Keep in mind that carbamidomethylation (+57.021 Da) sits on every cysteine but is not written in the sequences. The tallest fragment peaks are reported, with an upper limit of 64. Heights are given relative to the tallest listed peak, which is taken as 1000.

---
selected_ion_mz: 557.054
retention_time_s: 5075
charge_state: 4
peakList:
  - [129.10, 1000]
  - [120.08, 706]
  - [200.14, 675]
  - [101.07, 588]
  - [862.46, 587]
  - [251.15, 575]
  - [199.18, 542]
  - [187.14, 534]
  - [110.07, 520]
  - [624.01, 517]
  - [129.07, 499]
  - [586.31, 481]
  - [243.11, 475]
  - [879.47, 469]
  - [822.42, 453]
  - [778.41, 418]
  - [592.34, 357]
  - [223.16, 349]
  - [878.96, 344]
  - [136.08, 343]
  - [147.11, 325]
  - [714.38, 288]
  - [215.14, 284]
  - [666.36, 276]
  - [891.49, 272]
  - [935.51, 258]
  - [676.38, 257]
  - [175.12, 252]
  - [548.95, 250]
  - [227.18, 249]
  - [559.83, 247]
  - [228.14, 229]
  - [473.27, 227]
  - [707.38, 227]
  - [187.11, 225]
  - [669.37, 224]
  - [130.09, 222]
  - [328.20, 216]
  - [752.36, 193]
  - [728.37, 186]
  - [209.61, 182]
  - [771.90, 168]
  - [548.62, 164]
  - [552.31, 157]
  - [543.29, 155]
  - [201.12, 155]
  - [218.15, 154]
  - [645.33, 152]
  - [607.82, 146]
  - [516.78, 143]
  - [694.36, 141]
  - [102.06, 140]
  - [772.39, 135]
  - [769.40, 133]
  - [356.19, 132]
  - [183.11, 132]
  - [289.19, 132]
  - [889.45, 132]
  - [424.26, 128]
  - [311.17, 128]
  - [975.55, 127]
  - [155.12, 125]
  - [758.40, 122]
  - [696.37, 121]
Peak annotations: 129.10 is y1-18, 120.08 is imm(F), 200.14 is y2-18, 101.07 is a2, 199.18 is internal IL-28, 187.14 is internal LT-28, 110.07 is imm(H), 624.01 is y18(3+), 129.07 is b2, 586.31 is y17(3+), 243.11 is b3, 879.47 is y17(2+) M+1, 822.42 is y16(2+), 778.41 is y8, 592.34 is y6, 878.96 is y17(2+), 147.11 is y1, 714.38 is y14(2+), 215.14 is internal LT, 891.49 is y9, 935.51 is y18(2+), 548.95 is y16(3+) M+1, 227.18 is internal IL, 559.83 is y11(2+), 228.14 is internal NI, 707.38 is y7, 130.09 is y1-17, 771.90 is y15(2+), 548.62 is y16(3+), 201.12 is y2-17, 218.15 is y2, 356.19 is b4, 289.19 is y3
Best hit: GANILLTDHGDVKLADFGVAAK, probability 0.99
Molecular formula: C99H161N27O31
Explained intensity: 66%
Backbone bonds with an ion: 15 of 21
Source protein: Mitogen-activated protein kinase kinase kinase kinase 5 (MAP4K5, Q9Y4K4)
Location: 143-164
Precursor neutral mass: 2224.187 Da
Order not shown by the fragments: G1-A2, H9-D11, V12-K13, F17-V19

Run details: The sample analysed here came from Homo sapiens. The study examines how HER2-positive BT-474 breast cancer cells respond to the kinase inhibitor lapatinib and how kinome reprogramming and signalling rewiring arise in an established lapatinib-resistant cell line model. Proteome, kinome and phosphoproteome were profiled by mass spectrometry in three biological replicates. The sample: material: cultured breast cancer cells. Protein digestion was performed with trypsin. Fragmentation mode: HCD.